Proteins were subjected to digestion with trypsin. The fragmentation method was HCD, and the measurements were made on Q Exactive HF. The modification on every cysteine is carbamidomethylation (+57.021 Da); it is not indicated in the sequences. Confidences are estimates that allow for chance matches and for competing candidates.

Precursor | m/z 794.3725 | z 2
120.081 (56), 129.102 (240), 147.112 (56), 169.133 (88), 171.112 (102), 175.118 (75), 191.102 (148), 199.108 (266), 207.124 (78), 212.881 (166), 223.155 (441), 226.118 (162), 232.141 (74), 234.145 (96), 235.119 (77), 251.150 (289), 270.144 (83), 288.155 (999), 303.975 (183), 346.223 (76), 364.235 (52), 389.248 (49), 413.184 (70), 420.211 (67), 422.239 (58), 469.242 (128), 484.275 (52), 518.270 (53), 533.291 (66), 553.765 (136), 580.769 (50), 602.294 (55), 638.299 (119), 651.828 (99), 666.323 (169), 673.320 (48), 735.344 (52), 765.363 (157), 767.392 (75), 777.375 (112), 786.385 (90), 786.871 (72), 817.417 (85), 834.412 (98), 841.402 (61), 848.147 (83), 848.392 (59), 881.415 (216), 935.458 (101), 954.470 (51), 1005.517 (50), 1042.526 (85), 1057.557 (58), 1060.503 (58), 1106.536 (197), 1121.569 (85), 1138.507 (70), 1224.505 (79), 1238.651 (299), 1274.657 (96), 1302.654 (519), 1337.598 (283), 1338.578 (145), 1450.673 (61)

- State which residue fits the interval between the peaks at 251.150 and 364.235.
  The interval measures 113.085 and matches leucine or isoleucine (L/I), residue mass 113.084.

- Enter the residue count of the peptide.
  14 amino acid residues.

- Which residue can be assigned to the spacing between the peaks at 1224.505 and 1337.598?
  Subtraction gives 113.093, which matches the residue mass of leucine or isoleucine (L/I) (113.084).

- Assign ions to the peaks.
  * 147.112 = y1
* 234.145 = y2
* 420.211 = y4
* 533.291 = y5
* 1224.505 = y11
* 1337.598 = y12
* 1450.673 = y13
* 251.150 = b2
* 364.235 = b3
* 129.102 = y1-H2O
* 346.223 = b3-H2O
* 223.155 = a2

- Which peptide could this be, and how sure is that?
  HILEDSCAELGESK (high, 99%)

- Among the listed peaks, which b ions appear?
  b2 and b3.

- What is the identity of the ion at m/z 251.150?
  mz=251.150; ion=b2; description=the first 2 residues (HI), charge 1+

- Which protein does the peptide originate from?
  Splicing regulator SDE2 (SDE2, Q6IQ49), residues 292 to 305.

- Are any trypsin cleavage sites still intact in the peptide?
  No.